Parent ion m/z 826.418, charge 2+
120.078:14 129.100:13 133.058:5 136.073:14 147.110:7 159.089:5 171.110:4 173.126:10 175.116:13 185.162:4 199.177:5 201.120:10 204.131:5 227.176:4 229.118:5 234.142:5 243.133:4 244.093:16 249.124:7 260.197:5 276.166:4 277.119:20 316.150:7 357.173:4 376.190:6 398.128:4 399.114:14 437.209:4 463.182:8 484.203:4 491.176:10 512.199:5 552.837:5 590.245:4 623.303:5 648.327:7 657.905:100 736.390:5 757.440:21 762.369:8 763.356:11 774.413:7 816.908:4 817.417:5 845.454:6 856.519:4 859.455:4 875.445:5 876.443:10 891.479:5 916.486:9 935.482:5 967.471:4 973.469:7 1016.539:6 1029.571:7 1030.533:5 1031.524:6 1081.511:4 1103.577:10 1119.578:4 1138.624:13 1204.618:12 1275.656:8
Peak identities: 249.124 = a2; 277.119 = b2; 376.190 = b3; 757.440 = y7; 1016.539 = y9; 1103.577 = y10; 1204.618 = y11; 1275.656 = y12
Peptide candidates:
1. FEVATSC[+57.0215]VPLMAGLR with an M+1 precursor, 90%
Formula: C72H119N19O21S2
Theoretical neutral mass: 1649.8269 Da
Bond coverage: 6 of 14
Measured neutral mass: 1650.821 Da (M+1 peak)
Residues whose order the peaks leave open: F1-E2, C7-V8, P9-R15

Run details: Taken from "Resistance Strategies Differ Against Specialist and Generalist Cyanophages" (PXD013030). Protein cleavage by trypsin. Run on Q Exactive, fragmented with HCD.